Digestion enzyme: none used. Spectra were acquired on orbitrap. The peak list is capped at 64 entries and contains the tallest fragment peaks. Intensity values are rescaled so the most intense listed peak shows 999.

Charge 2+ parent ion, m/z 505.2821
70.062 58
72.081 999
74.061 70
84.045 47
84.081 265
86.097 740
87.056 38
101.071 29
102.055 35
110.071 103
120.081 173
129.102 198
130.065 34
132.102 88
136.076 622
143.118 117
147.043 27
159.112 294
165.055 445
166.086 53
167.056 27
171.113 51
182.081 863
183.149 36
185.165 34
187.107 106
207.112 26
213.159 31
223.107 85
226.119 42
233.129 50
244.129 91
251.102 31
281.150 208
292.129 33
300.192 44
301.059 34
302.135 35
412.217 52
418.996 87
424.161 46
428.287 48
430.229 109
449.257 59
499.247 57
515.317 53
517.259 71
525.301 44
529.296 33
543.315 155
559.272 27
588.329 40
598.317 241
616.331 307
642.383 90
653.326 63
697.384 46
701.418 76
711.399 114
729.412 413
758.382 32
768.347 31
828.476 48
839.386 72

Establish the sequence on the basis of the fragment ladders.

The precursor ion (m/z 505.2821, charge 2+) has a neutral mass of 1008.550 Da.

Here is the b series, read from the N-terminus and starting from a proton (1.007):
b2 187.107: +186.100 = perhaps S + V (order unknown)
b3 302.135: +115.028 = D
b4 430.229: +128.094 = K
b5 517.259: +87.030 = S
b6 616.331: +99.072 = V
b7 729.412: +113.081 = L/I
b8 828.476: +99.064 = V
(MH+ - H2O) less the final b ion: 163.07 = Y

Combined: <186.100>DKSVLVY. These steps give only the mass of each gap. Each L may be isoleucine.

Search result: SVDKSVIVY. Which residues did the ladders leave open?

186.100: SV, 186.100 by calculation
Total: 1008.549 Da calculated, 1008.550 Da from the precursor.

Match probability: 0.99
Annotated peaks:
ion	m/z
y1 +Y	182.081
y2 +V	281.150
b2 +SV	187.107
b3 +D	302.135
b4 +K	430.229
b5 +S	517.259
b6 +V	616.331
b7 +I	729.412
b8 +V	828.476
b4-18	412.217
b5-18	499.247
b6-18	598.317
b7-18	711.399
a2	159.112
a7	701.418
internal VI-28	185.165
internal VI	213.159
internal DK	244.129
internal SVI	300.192
internal KSVI	428.287
Imm-V	72.081
Imm-K-17	84.081
Imm-L/I	86.097
Imm-Y	136.076